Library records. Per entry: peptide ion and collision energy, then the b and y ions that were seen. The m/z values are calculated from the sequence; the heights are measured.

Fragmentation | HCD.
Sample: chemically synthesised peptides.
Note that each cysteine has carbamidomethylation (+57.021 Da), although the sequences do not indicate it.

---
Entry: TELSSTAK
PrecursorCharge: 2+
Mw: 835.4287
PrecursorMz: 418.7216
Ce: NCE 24
data:
  147.113: 11  # y1
  218.150: 2  # y2
  231.098: 59  # b2
  303.676: 2  # y6^2
  406.230: 3  # y4
  493.262: 33  # y5
  606.346: 100  # y6
  735.388: 15  # y7

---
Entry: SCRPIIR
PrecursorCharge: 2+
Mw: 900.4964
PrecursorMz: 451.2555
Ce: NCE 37
data:
  175.119: 100  # y1
  248.070: 12  # b2
  249.674: 5  # y4^2
  288.203: 10  # y2
  327.724: 4  # y5^2
  401.287: 4  # y3
  404.171: 17  # b3
  498.340: 73  # y4
  501.224: 3  # b4
  614.308: 21  # b5
  727.392: 6  # b6

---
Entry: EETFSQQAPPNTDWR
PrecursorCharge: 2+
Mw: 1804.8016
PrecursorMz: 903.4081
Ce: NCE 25
data:
  175.119: 2  # y1
  259.092: 1  # b2
  360.140: 2  # b3
  361.198: 4  # y2
  443.214: 1  # y7^2
  476.225: 2  # y3
  507.209: 2  # b4
  577.273: 2  # y4
  594.241: 2  # b5
  650.307: 1  # y11^2
  691.316: 1  # y5
  722.299: 2  # b6
  723.842: 1  # y12^2
  774.365: 3  # y13^2
  788.369: 5  # y6
  850.358: 7  # b7
  885.421: 100  # y7
  921.395: 23  # b8
  956.458: 20  # y8
  1018.448: 1  # b9
  1084.517: 9  # y9
  1212.576: 4  # y10
  1299.608: 6  # y11
  1330.591: 1  # b12

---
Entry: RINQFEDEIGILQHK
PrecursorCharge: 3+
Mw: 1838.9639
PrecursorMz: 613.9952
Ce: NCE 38
data:
  147.113: 14  # y1
  192.621: 1  # b3^2
  256.651: 6  # b4^2
  270.192: 10  # b2
  284.172: 72  # y2
  319.703: 3  # y5^2
  330.185: 2  # b5^2
  348.214: 7  # y6^2
  384.235: 25  # b3
  394.706: 1  # b6^2
  404.756: 2  # y7^2
  412.230: 13  # y3
  452.220: 2  # b7^2
  512.294: 92  # b4
  525.314: 40  # y4
  638.398: 11  # y5
  659.362: 39  # b5
  695.420: 74  # y6
  788.405: 29  # b6
  808.504: 13  # y7
  903.432: 100  # b7
  937.547: 3  # y8
  1032.474: 65  # b8
  1052.573: 6  # y9
  1145.559: 1  # b9
  1181.616: 2  # y10
  1202.580: 11  # b10
  1315.664: 1  # b11

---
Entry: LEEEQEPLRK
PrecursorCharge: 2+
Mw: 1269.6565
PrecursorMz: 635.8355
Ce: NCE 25
data:
  147.113: 10  # y1
  243.134: 66  # b2
  303.214: 11  # y2
  372.177: 24  # b3
  416.298: 2  # y3
  450.251: 8  # y7^2
  501.219: 15  # b4
  513.351: 78  # y4
  514.772: 100  # y8^2
  562.783: 14  # b9^2
  579.293: 53  # y9^2
  629.278: 13  # b5
  642.393: 36  # y5
  758.320: 23  # b6
  770.452: 43  # y6
  899.495: 37  # y7
  968.457: 3  # b8
  1028.537: 66  # y8
  1124.558: 13  # b9
  1157.580: 10  # y9

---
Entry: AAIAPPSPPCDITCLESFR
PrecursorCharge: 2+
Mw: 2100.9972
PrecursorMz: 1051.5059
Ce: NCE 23
data:
  175.119: 1  # y1
  256.166: 8  # b3
  322.187: 1  # y2
  327.203: 9  # b4
  409.219: 2  # y3
  424.255: 3  # b5
  521.308: 1  # b6
  538.262: 1  # y4
  608.340: 7  # b7
  651.346: 1  # y5
  705.393: 1  # b8
  747.839: 3  # y12^2
  791.355: 1  # y13^2
  811.377: 1  # y6
  839.882: 1  # y14^2
  888.408: 100  # y15^2
  912.424: 1  # y7
  923.927: 10  # y16^2
  980.469: 1  # y17^2
  1025.508: 1  # y8
  1291.635: 1  # b13
  1397.619: 1  # y11
  1451.666: 1  # b14
  1494.672: 5  # y12
  1581.704: 1  # y13
  1678.756: 1  # y14
  1693.792: 1  # b16
  1775.809: 2  # y15

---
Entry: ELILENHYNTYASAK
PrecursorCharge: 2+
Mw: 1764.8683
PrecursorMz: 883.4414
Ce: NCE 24
data:
  147.113: 21  # y1
  218.150: 23  # y2
  243.134: 59  # b2
  305.182: 38  # y3
  356.218: 57  # b3
  376.219: 25  # y4
  469.302: 16  # b4
  527.751: 2  # y9^2
  539.282: 13  # y5
  584.773: 10  # y10^2
  598.345: 17  # b5
  614.304: 4  # b10^2
  640.330: 8  # y6
  649.294: 21  # y11^2
  695.836: 5  # b11^2
  705.836: 100  # y12^2
  712.388: 7  # b6
  731.354: 6  # b12^2
  754.373: 25  # y7
  762.378: 72  # y13^2
  774.870: 4  # b13^2
  810.389: 2  # b14^2
  818.920: 20  # y14^2
  849.446: 21  # b7
  917.436: 49  # y8
  1012.510: 13  # b8
  1054.495: 36  # y9
  1126.553: 9  # b9
  1168.538: 62  # y10
  1227.600: 9  # b10
  1297.581: 44  # y11
  1390.664: 10  # b11
  1410.665: 38  # y12
  1461.701: 17  # b12
  1523.749: 6  # y13
  1548.733: 8  # b13
  1619.770: 11  # b14